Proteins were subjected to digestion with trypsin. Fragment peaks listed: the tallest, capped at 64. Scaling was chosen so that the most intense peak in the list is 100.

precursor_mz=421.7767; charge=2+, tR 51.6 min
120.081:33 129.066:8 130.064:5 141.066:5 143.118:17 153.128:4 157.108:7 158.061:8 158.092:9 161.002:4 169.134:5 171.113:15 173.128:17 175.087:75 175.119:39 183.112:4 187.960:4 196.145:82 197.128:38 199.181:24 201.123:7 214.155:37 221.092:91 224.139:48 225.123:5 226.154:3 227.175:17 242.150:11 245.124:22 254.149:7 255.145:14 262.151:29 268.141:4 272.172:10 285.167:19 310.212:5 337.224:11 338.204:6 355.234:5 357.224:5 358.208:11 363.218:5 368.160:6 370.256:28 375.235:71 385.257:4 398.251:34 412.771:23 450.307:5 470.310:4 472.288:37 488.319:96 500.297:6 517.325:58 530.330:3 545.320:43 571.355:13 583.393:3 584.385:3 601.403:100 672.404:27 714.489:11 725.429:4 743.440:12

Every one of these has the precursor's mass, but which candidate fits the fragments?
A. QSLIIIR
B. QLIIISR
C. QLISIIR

Option B: QLIIISR. b and y ions that find a matching peak: 2 for A, 8 for B and 6 for C.

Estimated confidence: 99%
Interpreted peaks: 175.119 [y1 +R] | 262.151 [y2 +S] | 375.235 [y3 +I] | 488.319 [y4 +I] | 601.403 [y5 +I] | 714.489 [y6 +L] | 242.150 [b2 +QL] | 355.234 [b3 +I] | 157.108 [y1-H2O] | 158.092 [y1-NH3] | 245.124 [y2-NH3] | 357.224 [y3-H2O] | 358.208 [y3-NH3] | 470.310 [y4-H2O] | 583.393 [y5-H2O] | 224.139 [b2-H2O] | 225.123 [b2-NH3] | 337.224 [b3-H2O] | 338.204 [b3-NH3] | 450.307 [b4-H2O] | 214.155 [a2] | 412.771 [precursor-H2O 2+] | 173.128 [internal IS-CO] | 183.112 [internal IS-H2O] | 199.181 [internal LI-CO] | 201.123 [internal IS] | 227.175 [internal LI]
Likely interfering peptide: VATVSLPR/2 at m/z 421.76, with 171.113 [b2] | 272.172 [y2] | 385.257 [y3] | 472.288 [y4] | 571.355 [y5] | 672.404 [y6] | 743.440 [y7]